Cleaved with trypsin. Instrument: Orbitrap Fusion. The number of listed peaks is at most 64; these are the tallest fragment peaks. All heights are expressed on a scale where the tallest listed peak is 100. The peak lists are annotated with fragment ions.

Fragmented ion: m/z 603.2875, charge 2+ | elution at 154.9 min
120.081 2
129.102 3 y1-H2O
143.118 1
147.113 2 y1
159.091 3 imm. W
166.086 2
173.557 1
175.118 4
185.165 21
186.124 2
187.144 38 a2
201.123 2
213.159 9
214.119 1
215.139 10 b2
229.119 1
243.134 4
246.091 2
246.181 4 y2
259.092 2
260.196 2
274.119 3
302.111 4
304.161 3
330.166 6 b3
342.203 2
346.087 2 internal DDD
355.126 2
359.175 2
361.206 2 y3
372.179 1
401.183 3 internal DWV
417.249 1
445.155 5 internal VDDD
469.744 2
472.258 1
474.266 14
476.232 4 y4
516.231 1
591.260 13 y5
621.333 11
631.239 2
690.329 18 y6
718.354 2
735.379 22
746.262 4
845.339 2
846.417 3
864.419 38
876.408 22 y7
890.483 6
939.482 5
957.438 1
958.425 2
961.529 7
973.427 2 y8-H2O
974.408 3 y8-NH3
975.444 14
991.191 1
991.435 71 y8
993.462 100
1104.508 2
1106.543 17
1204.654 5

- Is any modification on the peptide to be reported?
  No, none to report.

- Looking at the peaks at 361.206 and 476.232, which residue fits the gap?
  Gap 115.026: aspartate (D), residue mass 115.027.

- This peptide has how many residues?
  Its length is 10 residues.

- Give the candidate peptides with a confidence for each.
  TLDWVDDDVK - 0.99